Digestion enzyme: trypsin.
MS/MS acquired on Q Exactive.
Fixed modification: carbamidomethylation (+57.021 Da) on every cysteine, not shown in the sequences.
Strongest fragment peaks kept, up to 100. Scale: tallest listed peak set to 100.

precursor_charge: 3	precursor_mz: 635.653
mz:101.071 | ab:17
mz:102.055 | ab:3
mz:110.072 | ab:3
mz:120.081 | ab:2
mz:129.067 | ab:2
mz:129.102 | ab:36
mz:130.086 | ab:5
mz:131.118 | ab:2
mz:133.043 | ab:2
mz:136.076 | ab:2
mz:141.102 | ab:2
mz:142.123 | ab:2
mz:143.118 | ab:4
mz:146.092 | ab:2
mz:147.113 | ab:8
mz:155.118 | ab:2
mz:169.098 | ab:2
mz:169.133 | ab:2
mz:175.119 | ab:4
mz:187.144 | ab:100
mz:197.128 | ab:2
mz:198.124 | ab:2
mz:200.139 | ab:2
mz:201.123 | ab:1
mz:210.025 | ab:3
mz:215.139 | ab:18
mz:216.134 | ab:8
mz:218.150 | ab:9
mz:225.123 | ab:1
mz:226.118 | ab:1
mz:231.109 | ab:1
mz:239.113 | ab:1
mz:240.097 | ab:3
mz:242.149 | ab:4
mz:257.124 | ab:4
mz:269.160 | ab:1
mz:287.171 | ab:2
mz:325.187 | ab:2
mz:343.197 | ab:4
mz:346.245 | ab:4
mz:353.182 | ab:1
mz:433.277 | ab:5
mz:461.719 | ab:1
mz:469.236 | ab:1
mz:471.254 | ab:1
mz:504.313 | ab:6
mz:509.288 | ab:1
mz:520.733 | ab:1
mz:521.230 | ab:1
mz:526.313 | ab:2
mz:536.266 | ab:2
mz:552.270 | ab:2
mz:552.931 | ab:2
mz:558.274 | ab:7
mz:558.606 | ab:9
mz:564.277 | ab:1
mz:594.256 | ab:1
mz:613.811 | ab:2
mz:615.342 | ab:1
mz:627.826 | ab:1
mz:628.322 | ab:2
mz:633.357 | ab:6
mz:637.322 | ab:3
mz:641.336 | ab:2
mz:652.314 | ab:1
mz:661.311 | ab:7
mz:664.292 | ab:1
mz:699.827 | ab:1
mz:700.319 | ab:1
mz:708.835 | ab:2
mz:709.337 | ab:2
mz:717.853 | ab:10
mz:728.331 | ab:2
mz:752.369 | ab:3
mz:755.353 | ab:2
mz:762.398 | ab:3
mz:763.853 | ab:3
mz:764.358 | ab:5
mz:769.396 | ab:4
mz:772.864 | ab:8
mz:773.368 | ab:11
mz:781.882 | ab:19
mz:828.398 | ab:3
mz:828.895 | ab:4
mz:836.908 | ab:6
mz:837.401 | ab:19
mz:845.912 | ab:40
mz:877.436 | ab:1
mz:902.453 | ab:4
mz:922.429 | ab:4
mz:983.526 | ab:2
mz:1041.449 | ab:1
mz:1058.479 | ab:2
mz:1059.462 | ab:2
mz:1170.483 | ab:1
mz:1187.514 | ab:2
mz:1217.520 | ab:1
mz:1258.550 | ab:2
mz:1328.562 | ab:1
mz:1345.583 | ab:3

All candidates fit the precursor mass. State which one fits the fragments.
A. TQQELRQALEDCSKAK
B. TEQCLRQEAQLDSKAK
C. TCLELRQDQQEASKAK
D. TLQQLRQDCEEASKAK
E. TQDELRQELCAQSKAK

Pick D, TLQQLRQDCEEASKAK. Matching b and y ions: 5 for A, 5 for B, 7 for C, 18 for D and 5 for E.

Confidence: 0.99
Ion assignments: 101.07 is imm Q | 102.06 is imm E | 129.10 is y1-H2O | 130.09 is y1-NH3 | 133.04 is imm C(cam) | 147.11 is y1 | 187.14 is a2 | 197.13 is b2-H2O | 198.12 is int. SK-H2O | 200.14 is y2-H2O | 201.12 is y2-NH3 | 215.14 is b2 | 216.13 is int. SK | 218.15 is y2 | 242.15 is int. LQ | 257.12 is int. QQ | 269.16 is int. ASK-H2O | 287.17 is int. ASK | 325.19 is b3-H2O | 343.20 is b3 | 346.25 is y3 | 433.28 is y4 | 461.72 is y8(2+) | 471.25 is b4 | 504.31 is y5 | 526.31 is int. QQLR | 564.28 is y14(3+) | 615.34 is y6-H2O | 633.36 is y6 | 661.31 is y11(2+) | 709.34 is y12-NH3(2+) | 717.85 is y12(2+) | 728.33 is b12-NH3(2+) | 762.40 is y7 | 773.37 is y13-NH3(2+) | 781.88 is y13(2+) | 836.91 is y14-H2O(2+) | 837.40 is y14-NH3(2+) | 845.91 is y14(2+) | 902.45 is y15(2+) | 922.43 is y8 | 983.53 is b8